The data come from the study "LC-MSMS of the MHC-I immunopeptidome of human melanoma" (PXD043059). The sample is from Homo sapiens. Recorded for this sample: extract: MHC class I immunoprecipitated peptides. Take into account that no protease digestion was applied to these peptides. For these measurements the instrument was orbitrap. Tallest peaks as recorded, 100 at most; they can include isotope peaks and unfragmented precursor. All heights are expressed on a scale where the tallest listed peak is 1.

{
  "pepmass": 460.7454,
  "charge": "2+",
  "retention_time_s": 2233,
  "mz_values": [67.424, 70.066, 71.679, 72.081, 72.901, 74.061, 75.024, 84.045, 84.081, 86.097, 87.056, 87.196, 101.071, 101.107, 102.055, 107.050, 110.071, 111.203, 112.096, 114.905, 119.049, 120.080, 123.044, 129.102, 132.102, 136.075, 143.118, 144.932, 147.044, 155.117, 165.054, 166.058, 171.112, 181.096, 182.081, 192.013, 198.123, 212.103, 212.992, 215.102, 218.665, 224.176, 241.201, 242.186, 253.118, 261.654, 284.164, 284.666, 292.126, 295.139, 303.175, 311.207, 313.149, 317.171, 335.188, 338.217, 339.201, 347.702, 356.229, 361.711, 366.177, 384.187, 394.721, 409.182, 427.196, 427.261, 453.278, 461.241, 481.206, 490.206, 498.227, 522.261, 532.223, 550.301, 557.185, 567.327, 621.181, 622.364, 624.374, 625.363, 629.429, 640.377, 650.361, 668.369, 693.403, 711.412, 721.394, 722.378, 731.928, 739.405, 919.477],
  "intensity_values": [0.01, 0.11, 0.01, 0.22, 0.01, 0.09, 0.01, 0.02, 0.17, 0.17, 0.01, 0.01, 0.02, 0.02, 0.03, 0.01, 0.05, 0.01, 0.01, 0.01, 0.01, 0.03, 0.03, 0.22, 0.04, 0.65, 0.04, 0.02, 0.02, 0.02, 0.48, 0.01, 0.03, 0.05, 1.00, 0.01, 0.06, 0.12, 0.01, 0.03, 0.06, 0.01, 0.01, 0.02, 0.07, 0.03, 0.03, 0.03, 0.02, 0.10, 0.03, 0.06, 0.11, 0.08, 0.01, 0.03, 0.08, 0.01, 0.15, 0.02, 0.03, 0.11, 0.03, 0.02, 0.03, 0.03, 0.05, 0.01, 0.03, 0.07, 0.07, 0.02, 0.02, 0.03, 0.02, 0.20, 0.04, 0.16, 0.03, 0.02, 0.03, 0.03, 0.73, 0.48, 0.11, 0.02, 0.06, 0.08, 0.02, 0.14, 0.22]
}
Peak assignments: 182.08: y1 | 253.12: y2 | 242.19: b2 | 356.23: b3 | 453.28: b4 | 567.33: b5 | 284.16: b5++ | 668.37: b6 | 739.41: b7 | 224.18: b2-H2O | 338.22: b3-H2O | 339.20: b3-NH3 | 550.30: b5-NH3 | 650.36: b6-H2O | 721.39: b7-H2O | 722.38: b7-NH3 | 101.11: a1 | 640.38: a6 | 711.41: a7 | 212.10: int. NP | 295.14: int. PNT-H2O | 313.15: int. PNT | 384.19: int. PNTA | 70.07: immonium P | 74.06: immonium T | 84.08: immonium K-NH3 | 86.10: immonium L/I | 87.06: immonium N | 136.08: immonium Y
Plausible peptides:
1. KINPNTAY	secure
Modified residues: none | Chemical formula: C41H65N11O13 | Theoretical neutral mass: 919.4763 Da | Error: -0.1 ppm | Explained intensity: 63% | Cleavages seen: 6 of 7 | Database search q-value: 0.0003 | Order not fixed by the main ion series: K1-I2